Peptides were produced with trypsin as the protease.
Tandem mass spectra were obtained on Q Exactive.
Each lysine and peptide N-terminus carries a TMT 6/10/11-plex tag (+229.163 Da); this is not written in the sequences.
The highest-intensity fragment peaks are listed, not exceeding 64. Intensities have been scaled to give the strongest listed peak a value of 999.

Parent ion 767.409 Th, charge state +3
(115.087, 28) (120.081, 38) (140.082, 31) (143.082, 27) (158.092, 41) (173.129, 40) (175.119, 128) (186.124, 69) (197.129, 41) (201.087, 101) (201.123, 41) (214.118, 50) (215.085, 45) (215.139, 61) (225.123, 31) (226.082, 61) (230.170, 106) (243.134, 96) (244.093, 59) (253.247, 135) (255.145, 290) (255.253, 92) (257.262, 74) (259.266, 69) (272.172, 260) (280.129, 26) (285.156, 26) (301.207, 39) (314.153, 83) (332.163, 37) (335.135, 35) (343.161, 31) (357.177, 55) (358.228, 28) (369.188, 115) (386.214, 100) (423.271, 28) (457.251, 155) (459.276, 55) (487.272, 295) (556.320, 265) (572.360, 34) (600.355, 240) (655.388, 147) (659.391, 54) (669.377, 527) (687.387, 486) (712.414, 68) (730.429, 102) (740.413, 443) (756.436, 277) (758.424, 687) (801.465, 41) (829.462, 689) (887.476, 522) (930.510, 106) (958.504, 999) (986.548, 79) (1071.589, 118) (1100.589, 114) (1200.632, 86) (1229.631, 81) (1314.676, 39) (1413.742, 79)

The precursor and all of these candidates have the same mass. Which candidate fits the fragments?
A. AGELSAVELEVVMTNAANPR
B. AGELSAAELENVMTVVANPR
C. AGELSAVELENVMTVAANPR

AGELSAAELENVMTVVANPR, listed as B.

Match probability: 99%
Peak annotations:
m/z 115.087: internal AA-CO
m/z 143.082: internal AA
m/z 158.092: y1-NH3+
m/z 173.129: internal LS-CO
m/z 175.119: y1+
m/z 186.124: internal NV-CO
m/z 201.087: internal AE
m/z 201.123: internal LS
m/z 214.118: internal NV
m/z 215.139: internal EL-CO
m/z 225.123: internal EL-H2O
m/z 226.082: internal EN-H2O
m/z 230.170: intact tag
m/z 243.134: internal EL
m/z 244.093: internal EN
m/z 255.145: y2-NH3+
m/z 272.172: y2+
m/z 285.156: internal VAN
m/z 301.207: b1+
m/z 314.153: internal VMT-H2O
m/z 332.163: internal VMT
m/z 343.161: internal ENV
m/z 357.177: internal LEN
m/z 358.228: b2+
m/z 369.188: y3-NH3+
m/z 386.214: y3+
m/z 457.251: y4+
m/z 459.276: a3+
m/z 487.272: b3+
m/z 556.320: y5+
m/z 572.360: a4+
m/z 600.355: b4+
m/z 655.388: y6+
m/z 659.391: a5+
m/z 669.377: b5-H2O+
m/z 687.387: b5+
m/z 730.429: a6+
m/z 740.413: b6-H2O+
m/z 756.436: y7+
m/z 758.424: b6+
m/z 801.465: a7+
m/z 829.462: b7+
m/z 887.476: y8+
m/z 930.510: a8+
m/z 958.504: b8+
m/z 986.548: y9+
m/z 1071.589: b9+
m/z 1100.589: y10+
m/z 1200.632: b10+
m/z 1229.631: y11+
m/z 1314.676: b11+
m/z 1413.742: b12+